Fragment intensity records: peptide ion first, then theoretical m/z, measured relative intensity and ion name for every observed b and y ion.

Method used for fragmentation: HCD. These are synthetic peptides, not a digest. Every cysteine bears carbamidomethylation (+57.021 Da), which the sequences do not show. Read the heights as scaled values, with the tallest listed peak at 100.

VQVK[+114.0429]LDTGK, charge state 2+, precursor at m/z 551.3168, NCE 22
147.113 5 y1
204.134 7 y2
228.134 69 b2
305.182 17 y3
327.203 16 b3
420.209 11 y4
437.753 11 y7^2
501.783 18 y8^2
533.293 18 y5
569.341 7 b4
682.425 5 b5
775.431 41 y6
797.452 16 b6
874.499 100 y7
898.499 5 b7
1002.558 4 y8

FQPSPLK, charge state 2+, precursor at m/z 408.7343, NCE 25
147.113 5 y1
271.171 3 y5^2
276.134 31 b2
357.250 22 y3
444.282 4 y4
541.334 100 y5

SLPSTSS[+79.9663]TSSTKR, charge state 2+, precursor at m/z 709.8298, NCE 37
175.119 73 y1
201.123 33 b2
303.214 15 y2
404.262 16 y3
491.294 22 y4
517.729 11 y9^2
578.326 49 y5
609.772 100 y11^2
679.373 62 y6
846.372 19 y7
933.404 14 y8
1034.451 27 y9
1218.536 24 y11

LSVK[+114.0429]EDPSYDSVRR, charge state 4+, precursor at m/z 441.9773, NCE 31
175.119 5 y1
201.123 6 b2
259.164 10 y4^2
316.677 2 y5^2
327.170 15 y8^3
398.209 9 y6^2
441.725 29 y7^2
442.230 12 b7^2
489.239 5 y11^3
490.251 100 y8^2
517.320 3 y4
522.262 4 y12^3
542.330 1 b4
547.765 8 y9^2
551.273 2 y13^3
612.286 14 y10^2
733.355 10 y11^2
786.399 1 b6

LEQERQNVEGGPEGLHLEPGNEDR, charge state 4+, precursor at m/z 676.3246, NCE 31
175.119 23 y1
243.134 34 b2
290.146 13 y2
344.156 8 y6^2
371.193 3 b3
392.701 3 b6^2
419.188 2 y3
449.723 20 b7^2
488.236 6 y13^3
499.257 9 b8^2
507.243 1 y14^3
526.250 1 y15^3
533.749 27 y9^2
563.778 2 b9^2
590.253 6 y5
592.289 2 b10^2
618.802 17 y11^2
640.301 4 y18^3
683.323 3 y12^2
687.306 100 y6
731.850 18 y13^2
735.021 4 y20^3
760.360 14 y14^2
778.035 8 y21^3
784.395 9 b6
788.871 62 y15^2
816.348 39 y7
820.721 43 y22^3
853.392 34 y16^2
863.736 21 y23^3
887.429 8 b16^2
898.438 31 b7
902.927 5 y17^2
929.432 40 y8
997.506 8 b8
1066.491 31 y9
1126.549 3 b9
1179.575 3 y10
1183.570 1 b10
1236.597 5 y11
1240.592 2 b11

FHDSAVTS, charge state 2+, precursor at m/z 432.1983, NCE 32
106.050 67 y1
207.098 83 y2
285.135 76 b2
379.677 6 b7^2
400.162 35 b3
487.194 21 b4
558.231 100 b5
657.299 54 b6
758.347 3 b7

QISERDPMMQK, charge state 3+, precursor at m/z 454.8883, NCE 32
147.113 65 y1
242.150 6 b2
275.171 21 y2
307.666 1 b5^2
317.656 9 y5^2
406.212 41 y3
453.220 13 y7^2
517.742 16 y8^2
537.252 16 y4
544.747 7 b9^2
561.258 100 y9^2
608.776 6 b10^2
614.326 12 b5
617.800 7 y10^2
634.305 49 y5
749.332 3 y6
957.446 1 b8
1088.486 3 b9

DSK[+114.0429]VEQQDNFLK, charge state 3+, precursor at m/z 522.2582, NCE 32
147.113 57 y1
203.066 22 b2
260.197 30 y2
261.158 15 y4^2
337.161 10 b5^2
401.190 4 b6^2
407.265 21 y3
445.204 64 b3
446.730 4 y7^2
521.308 41 y4
544.273 28 b4
636.335 100 y5
673.315 24 b5
681.854 13 y10^2
764.394 71 y6
801.374 4 b6
892.452 25 y7
1021.495 27 y8
1120.563 7 y9

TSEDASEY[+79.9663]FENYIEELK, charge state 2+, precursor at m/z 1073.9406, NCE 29
147.113 29 y1
189.087 14 b2
260.197 16 y2
389.239 17 y3
433.157 34 b4
504.194 26 b5
518.282 77 y4
631.366 43 y5
794.429 31 y6
857.866 11 y13^2
908.472 43 y7
963.298 11 b8
1037.515 61 y8
1184.583 100 y9
1427.613 71 y10
1556.656 49 y11
1643.688 91 y12